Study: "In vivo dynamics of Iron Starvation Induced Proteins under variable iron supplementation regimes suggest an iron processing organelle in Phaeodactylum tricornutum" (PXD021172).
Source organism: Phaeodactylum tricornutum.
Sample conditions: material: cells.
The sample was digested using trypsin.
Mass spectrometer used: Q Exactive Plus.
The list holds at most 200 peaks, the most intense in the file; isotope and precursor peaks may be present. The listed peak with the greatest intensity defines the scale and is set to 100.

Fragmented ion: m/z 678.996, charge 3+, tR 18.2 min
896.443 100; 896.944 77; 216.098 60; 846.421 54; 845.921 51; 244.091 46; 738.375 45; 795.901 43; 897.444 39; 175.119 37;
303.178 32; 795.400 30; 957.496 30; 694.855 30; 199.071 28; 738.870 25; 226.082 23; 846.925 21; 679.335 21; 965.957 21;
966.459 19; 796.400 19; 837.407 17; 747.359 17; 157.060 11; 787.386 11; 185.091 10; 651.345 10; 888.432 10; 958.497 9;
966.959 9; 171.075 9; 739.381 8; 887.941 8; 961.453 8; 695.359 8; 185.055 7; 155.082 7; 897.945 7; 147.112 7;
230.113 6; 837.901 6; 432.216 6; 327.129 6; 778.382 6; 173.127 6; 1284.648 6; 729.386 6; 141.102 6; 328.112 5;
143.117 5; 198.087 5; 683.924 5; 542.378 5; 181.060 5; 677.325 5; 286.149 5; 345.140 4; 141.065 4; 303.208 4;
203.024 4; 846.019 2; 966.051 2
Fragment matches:
| m/z | ion |
|---|---|
| 175.119 | y1 +R |
| 303.178 | y2 +Q |
| 432.216 | y3 +E |
| 747.359 | y6 +SVE |
| 957.496 | y8 +PL |
| 651.345 | y11^2+ +TSR |
| 694.855 | y12^2+ +S |
| 738.375 | y13^2+ +S |
| 795.400 | y14^2+ +N |
| 845.921 | y15^2+ +T |
| 896.443 | y16^2+ +T |
| 244.091 | b2 +NE |
| 345.140 | b3 +T |
| 286.149 | y2-17 |
| 1284.648 | y11-17 |
| 837.407 | y15-17^2+ |
| 887.941 | y16-17^2+ |
| 226.082 | b2-18 |
| 327.129 | b3-18 |
| 328.112 | b3-17 |
| 216.098 | a2 |
| 695.359 | y12^2+ isotope |
| 795.901 | y14^2+ isotope |
| 796.400 | y14^2+ 2nd isotope |
| 837.901 | y15-17^2+ isotope |
| 846.421 | y15^2+ isotope |
| 846.925 | y15^2+ 2nd isotope |
| 896.944 | y16^2+ isotope |
| 897.444 | y16^2+ 2nd isotope |
| 897.945 | y16^2+ 3rd isotope |
| 958.497 | y8 isotope |
Peptide: NETTNSSTSRPLSVEEQR (confidence 99%)
Molecular formula: C80H135N27O35
Intensity explained: 75%
Bonds covered: 11 of 17
Residues whose order the peaks leave open: N1-E2, T8-R10, P11-L12, S13-E15